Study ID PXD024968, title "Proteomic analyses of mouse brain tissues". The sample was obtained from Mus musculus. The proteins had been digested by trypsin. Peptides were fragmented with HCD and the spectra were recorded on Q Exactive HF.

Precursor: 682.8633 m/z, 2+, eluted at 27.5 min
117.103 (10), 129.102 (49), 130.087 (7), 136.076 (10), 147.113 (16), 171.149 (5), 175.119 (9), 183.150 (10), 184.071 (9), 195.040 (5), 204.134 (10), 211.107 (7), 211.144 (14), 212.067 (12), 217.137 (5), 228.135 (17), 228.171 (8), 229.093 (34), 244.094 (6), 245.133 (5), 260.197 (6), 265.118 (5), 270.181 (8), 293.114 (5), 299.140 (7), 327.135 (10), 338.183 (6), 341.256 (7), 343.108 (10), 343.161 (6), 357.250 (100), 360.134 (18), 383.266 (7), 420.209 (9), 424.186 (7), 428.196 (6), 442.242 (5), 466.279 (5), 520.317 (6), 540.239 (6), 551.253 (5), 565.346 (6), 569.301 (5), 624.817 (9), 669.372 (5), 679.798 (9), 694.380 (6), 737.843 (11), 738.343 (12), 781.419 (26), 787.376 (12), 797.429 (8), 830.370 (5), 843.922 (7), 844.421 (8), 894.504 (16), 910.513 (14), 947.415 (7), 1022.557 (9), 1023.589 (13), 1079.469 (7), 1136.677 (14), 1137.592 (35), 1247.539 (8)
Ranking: {"VQDQLSEVKYR": "99%"}
Chemical formula: C59H97N17O20; Mass error: +1.8 ppm; Matched intensity: 22%; Backbone bonds with an ion: 8 of 10; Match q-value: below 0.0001; Stretches of unproven order: V1-Q2, S6-E7
Identified fragments: 175.12 = y1 | 338.18 = y2 | 466.28 = y3 | 565.35 = y4 | 781.42 = y6 | 894.50 = y7 | 1022.56 = y8 | 1137.59 = y9 | 569.30 = y9²⁺ | 228.14 = b2 | 343.16 = b3 | 624.82 = y10-NH3²⁺ | 211.11 = b2-NH3 | 136.08 = immonium Y